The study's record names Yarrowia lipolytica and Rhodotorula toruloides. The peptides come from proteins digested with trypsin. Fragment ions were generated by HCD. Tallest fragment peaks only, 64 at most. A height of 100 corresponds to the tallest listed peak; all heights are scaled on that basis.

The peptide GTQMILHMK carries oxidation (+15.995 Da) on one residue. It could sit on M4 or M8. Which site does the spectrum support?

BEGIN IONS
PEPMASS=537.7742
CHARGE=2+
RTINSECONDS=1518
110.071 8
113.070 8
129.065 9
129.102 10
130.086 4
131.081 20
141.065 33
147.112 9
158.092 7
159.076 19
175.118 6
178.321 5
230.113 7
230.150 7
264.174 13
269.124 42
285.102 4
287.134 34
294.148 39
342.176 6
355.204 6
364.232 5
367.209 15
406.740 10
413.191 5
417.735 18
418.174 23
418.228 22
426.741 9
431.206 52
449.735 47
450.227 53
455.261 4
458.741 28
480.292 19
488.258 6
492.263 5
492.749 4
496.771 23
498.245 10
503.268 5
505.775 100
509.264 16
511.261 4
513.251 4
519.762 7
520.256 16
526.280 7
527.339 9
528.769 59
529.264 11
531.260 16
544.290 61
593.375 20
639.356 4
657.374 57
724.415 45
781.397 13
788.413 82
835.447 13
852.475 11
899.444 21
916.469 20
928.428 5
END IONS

It sits on M8: GTQMILHM(+15.99)K. y3 at 431.206, y4 at 544.290 and y5 at 657.374 can be explained by M8 but not by M4.

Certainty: 0.99
Peak assignments: [(110.07, "H immonium"), (129.10, "y1-H2O"), (130.09, "y1-NH3"), (131.08, "a2"), (141.07, "b2-H2O"), (147.11, "y1"), (159.08, "b2"), (230.11, "int(TQ)"), (230.15, "y2-CH4SO"), (269.12, "b3-H2O"), (285.10, "int(HM(+15.99))"), (287.13, "b3"), (294.15, "y2"), (364.23, "int(ILH)"), (367.21, "y3-CH4SO"), (418.17, "b4"), (426.74, "y7-CH4SO²⁺"), (431.21, "y3"), (450.23, "y7-NH3²⁺"), (458.74, "y7²⁺"), (480.29, "y4-CH4SO"), (505.78, "parent-CH4SO²⁺"), (509.26, "y8²⁺"), (513.25, "b5-H2O"), (526.28, "y4-H2O"), (528.77, "parent-H2O²⁺"), (529.26, "parent-NH3²⁺"), (531.26, "b5"), (544.29, "y4"), (593.38, "y5-CH4SO"), (657.37, "y5"), (724.42, "y6-CH4SO"), (781.40, "b7"), (788.41, "y6"), (852.48, "y7-CH4SO"), (899.44, "y7-NH3"), (916.47, "y7"), (928.43, "b8")]